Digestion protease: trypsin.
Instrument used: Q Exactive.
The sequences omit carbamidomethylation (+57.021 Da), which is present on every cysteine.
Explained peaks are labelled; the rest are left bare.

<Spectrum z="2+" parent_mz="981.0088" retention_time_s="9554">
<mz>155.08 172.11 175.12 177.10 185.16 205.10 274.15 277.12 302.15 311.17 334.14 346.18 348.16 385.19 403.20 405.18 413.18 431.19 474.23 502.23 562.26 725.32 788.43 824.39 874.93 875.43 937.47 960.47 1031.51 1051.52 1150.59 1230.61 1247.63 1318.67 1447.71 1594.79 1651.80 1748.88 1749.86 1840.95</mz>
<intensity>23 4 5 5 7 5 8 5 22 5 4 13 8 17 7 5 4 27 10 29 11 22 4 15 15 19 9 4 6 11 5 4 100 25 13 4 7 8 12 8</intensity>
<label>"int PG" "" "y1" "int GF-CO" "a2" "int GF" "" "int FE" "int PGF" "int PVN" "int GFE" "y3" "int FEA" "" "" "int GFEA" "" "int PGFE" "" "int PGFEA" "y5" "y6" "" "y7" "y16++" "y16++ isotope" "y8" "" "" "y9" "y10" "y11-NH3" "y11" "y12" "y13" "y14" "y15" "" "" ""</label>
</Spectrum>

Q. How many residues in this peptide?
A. Number of residues: 18.

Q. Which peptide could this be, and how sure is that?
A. LVPGFEAPVNLVYSEGNR - confident, 99%

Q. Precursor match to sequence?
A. The deviation from the calculated m/z of 981.0100 is -1.2 ppm.

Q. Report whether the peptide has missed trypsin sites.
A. None present.

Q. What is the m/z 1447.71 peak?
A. For m/z 1447.71, the assignment is y13: the last 13 residues (EAPVNLVYSEGNR), charge 1+.